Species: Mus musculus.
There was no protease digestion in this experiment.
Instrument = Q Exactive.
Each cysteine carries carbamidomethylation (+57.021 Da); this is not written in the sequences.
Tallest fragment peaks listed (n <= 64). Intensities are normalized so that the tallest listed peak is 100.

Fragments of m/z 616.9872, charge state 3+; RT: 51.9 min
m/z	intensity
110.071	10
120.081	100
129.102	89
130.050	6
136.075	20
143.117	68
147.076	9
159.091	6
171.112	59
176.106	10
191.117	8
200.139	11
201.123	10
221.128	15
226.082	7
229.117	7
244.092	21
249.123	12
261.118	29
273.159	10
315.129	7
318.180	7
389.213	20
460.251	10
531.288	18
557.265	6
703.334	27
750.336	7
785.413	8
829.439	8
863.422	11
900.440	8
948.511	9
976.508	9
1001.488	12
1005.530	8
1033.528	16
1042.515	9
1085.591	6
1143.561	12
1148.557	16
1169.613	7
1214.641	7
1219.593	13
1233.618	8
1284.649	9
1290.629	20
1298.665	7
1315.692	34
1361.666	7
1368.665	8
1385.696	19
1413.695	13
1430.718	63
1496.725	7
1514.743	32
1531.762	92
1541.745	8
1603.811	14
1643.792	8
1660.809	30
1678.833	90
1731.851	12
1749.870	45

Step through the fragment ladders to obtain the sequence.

Precursor m/z 616.9872, charge 3+, neutral mass 1847.940 Da.

y ladder, read from the C-terminal end, beginning with water plus a proton (19.018):
y1 147.076: +128.058 = Q
y2 261.118: +114.042 = N
y3 389.213: +128.095 = K
y4 460.251: +71.038 = A
y5 531.288: +71.037 = A
y7 703.334: +172.046 = perhaps D + G (order unknown)
y ion 1214.641: +511.307 = an open gap
y ion 1315.692: +101.051 = T
y ion 1430.718: +115.026 = D
y ion 1531.762: +101.044 = T
y ion 1678.833: +147.071 = F
y ion 1749.870: +71.037 = A
From the final y ion to the full peptide (MH+): 99.08 = V

Take a proton (1.007) as the start and read the b series from the N-terminus:
b2 171.112: +170.105 = perhaps A + V, or G + L/I (order unknown)
b3 318.180: +147.068 = F
b ion 1033.528: +715.348 = an open gap

Between the cleavages of b 1033.528 and y 1214.641, by the precursor mass: 398.21 = an open gap
Between the cleavages of b 1033.528 and y 703.334, by the precursor mass: 113.09 = L/I

The steps fix VAFTDT<398.21>L<172.046>AAKNQ, where a mass stands for residues that they leave open. Leu and Ile weigh the same, so both are written L.

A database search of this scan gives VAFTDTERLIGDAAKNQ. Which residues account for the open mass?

ERL weighs 398.228, for the gap of 398.21.
GD weighs 172.048, for the gap of 172.046.
Whole peptide: calculated 1847.938 Da, measured 1847.940.

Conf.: 99%
Peak labels: 120.081 [immonium F]; 1531.762 [y(14)]; 1678.833 [y(15)]; 143.117 [a(2)]; 1430.718 [y(13)]; 171.112 [b(2)]; 1749.870 [y(16)]; 1315.692 [y(12)]; 1514.743 [y(14)-NH3]; 1660.809 [y(15)-H2O]; 261.118 [y(2)]; 703.334 [y(7)]; 244.092 [y(2)-NH3]; 389.213 [y(3)]; 531.288 [y(5)]; 1033.528 [b(9)]; 221.128 [int. FT-CO]; 1413.695 [y(13)-NH3]; 249.123 [int. FT]; 1731.851 [y(16)-H2O]; 200.139 [int. AK]; 460.251 [y(4)]; 147.076 [y(1)]; 1005.530 [a(9)]; 315.129 [int. GDAA]; 1214.641 [y(11)]; 1298.665 [y(12)-NH3]; 318.180 [b(3)]; 130.050 [y(1)-NH3]